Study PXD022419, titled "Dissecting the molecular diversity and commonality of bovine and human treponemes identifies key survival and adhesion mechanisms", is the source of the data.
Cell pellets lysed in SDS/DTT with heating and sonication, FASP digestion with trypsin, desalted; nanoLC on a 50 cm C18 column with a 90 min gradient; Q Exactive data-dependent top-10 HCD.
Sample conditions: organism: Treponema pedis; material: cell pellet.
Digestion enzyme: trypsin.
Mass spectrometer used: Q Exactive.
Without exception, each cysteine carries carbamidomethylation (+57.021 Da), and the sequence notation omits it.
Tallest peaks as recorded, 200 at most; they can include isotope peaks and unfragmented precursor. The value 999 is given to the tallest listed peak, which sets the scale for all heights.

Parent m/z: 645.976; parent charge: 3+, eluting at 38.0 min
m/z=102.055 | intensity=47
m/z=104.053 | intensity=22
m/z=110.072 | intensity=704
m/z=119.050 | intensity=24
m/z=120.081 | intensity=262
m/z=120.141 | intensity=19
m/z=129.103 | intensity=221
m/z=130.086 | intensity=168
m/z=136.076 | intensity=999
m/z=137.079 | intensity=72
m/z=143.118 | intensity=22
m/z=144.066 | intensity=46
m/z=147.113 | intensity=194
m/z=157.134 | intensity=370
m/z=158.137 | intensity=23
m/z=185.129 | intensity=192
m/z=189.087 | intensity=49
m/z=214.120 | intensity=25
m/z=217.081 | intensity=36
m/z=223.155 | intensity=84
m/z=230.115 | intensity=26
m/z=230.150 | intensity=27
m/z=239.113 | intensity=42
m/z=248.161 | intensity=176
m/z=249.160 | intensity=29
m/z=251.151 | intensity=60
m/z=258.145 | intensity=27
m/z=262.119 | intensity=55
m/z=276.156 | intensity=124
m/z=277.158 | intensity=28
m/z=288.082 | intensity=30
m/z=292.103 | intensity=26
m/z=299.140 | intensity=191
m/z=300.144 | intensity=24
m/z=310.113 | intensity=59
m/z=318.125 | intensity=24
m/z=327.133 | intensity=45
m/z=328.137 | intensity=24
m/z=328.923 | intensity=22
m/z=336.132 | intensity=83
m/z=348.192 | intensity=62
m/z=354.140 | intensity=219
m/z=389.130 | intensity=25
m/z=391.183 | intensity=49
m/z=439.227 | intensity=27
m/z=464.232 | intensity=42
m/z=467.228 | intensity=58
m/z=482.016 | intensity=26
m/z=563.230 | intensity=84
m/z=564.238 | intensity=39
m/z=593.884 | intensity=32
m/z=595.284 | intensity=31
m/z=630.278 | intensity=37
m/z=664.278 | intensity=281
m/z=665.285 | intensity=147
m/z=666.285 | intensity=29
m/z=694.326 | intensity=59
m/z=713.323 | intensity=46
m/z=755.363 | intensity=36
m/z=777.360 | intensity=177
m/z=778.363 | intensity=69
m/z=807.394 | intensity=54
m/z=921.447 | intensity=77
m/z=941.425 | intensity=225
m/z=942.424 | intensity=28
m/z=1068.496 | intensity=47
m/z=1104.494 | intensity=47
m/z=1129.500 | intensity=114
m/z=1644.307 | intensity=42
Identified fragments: 147.113 y1, 248.161 y2, 464.232 y4, 694.326 y6, 807.394 y7, 921.447 y8, 1068.496 y9, 217.081 b2, 354.140 b3, 467.228 b4, 630.278 b5, 1129.500 b9, 129.103 y1-H2O, 130.086 y1-NH3, 230.150 y2-H2O, 336.132 b3-H2O, 713.323 b6-H2O, 189.087 a2, 439.227 a4, 223.155 int(HI-CO), 239.113 int(TH), 251.151 int(HI), 262.119 int(FN), 102.055 imm(E), 110.072 imm(H), 120.081 imm(F), 136.076 imm(Y), 137.079 imm(Y) isotope
Possible identities: {"DTHIYTHFNLTESETK": "99%"}
Monoisotopic mass: 1934.9010 Da
Explained intensity: 59%
Bonds covered: 11 of 15
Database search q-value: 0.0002
Neutral mass: 1934.906 Da
Stretches of unproven order: D1-T2, T6-H7, T11-E12, S13-E14